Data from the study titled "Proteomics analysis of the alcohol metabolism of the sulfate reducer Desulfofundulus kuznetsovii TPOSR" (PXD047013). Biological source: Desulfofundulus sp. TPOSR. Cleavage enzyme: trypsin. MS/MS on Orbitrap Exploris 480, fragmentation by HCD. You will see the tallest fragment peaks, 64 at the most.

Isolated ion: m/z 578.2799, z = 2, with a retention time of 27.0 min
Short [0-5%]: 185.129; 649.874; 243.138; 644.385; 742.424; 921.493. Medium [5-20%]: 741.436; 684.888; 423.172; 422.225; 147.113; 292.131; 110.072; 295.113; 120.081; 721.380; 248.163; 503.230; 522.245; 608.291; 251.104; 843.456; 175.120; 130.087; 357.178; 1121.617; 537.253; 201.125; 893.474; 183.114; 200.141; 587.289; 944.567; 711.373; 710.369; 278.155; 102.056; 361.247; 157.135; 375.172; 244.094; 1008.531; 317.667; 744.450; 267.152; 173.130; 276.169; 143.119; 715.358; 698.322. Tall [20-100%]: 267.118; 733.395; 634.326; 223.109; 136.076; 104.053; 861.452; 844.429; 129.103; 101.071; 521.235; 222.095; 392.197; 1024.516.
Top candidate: MYQVLENMK (prob. 90%)
Chemical formula: C50H82N12O15S2
Mass error: -1.0 ppm
Matched intensity: 65%
Neutral mass: 1154.545 Da
Peak annotations:
a2	267.118
y6	733.395
y5	634.326
imm(Y)	136.076
imm(M)	104.053
y7	861.452
y7-NH3	844.429
y1-H2O	129.103
imm(Q)	101.071
y4	521.235
y3	392.197
y8	1024.516
b3	423.172
y7-H2O 2+	422.225
y1	147.113
internal-YQ	292.131
b2	295.113
y4-H2O	503.230
b4	522.245
y1-NH3	130.087
internal-LEN	357.178
y2	278.155
imm(E)	102.056
y3-NH3	375.172
internal-EN	244.094
y5 2+	317.667
Probably mixed in: IAM(ox)HAGIVTVLASSSEK (3+, m/z 577.31): b2 185.129, y5 537.253, y6 608.291, b7 710.369, y7 721.380, y9 921.493